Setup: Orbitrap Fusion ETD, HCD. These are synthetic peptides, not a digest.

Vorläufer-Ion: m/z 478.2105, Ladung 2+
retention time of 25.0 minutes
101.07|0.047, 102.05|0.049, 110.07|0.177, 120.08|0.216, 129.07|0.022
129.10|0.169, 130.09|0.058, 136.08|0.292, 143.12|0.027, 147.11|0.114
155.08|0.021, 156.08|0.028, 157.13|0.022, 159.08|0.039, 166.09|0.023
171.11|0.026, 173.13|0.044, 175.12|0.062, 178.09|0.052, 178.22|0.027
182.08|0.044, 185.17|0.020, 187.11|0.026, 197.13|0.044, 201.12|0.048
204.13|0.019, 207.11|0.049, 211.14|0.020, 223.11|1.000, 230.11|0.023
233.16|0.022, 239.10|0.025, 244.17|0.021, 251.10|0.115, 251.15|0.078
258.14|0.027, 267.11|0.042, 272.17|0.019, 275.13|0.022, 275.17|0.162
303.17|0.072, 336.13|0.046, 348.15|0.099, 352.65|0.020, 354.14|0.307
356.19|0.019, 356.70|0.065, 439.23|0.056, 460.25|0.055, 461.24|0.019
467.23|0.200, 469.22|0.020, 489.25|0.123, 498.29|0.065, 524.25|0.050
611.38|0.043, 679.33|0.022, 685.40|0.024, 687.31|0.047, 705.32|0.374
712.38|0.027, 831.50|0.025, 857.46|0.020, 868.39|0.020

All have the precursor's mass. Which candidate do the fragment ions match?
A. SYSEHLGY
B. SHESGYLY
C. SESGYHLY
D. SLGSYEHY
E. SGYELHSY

A; SYSEHLGY. How many b and y ions does each candidate match? 6 for A, 3 for B, 2 for C, 4 for D and 3 for E.

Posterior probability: 0.99
Ions assigned: imm E = 102.05 | imm H = 110.07 | imm Y = 136.08 | int LG-CO = 143.12 | int LG = 171.11 | y1 = 182.08 | a2 = 223.11 | y2 = 239.10 | b2 = 251.10 | int HL = 251.15 | int EH = 267.11 | int SEH-H2O = 336.13 | int SEH = 354.14 | int SEHL = 467.23 | y4 = 489.25 | y6-H2O = 687.31 | y6 = 705.32 | y7 = 868.39